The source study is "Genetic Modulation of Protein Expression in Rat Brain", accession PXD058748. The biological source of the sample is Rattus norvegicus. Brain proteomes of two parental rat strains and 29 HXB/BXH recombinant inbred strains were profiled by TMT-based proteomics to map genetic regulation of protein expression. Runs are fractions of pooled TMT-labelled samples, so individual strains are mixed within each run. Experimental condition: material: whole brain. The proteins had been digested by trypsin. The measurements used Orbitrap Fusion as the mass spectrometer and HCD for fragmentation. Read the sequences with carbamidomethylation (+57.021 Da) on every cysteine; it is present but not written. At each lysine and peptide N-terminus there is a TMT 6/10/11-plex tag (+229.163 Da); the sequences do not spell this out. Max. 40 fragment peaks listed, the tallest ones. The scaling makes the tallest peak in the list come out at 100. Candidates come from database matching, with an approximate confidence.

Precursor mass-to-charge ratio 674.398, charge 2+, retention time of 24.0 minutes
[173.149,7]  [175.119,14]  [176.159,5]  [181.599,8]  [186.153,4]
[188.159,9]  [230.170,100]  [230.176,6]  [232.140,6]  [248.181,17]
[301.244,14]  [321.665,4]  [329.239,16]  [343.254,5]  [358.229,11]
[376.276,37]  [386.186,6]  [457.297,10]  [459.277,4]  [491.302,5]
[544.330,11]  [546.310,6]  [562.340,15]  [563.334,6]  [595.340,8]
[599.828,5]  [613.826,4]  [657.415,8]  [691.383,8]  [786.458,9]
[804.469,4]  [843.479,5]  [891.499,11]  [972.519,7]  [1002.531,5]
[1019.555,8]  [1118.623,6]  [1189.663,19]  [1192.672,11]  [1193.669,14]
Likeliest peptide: VQSLEGEK
How sure: near certain, 99%
Molecular formula: C53[13C]8H104N12[15N]2O19 | Calculated mass: 1346.7811 Da | Matched intensity: 58% | Bonds covered: 7 of 7 | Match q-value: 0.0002 | Taxon: Rattus norvegicus | Observed mass: 1346.781 Da
Peak labels:
tag ion: 230.170
a1: 301.244
b1: 329.239
y1: 376.276
b2: 457.297
b3: 544.330
y3: 562.340
b4: 657.415
y4: 691.383
b5: 786.458
y5: 804.469
b6: 843.479
y6: 891.499
b7: 972.519
y7-NH3: 1002.531
y7: 1019.555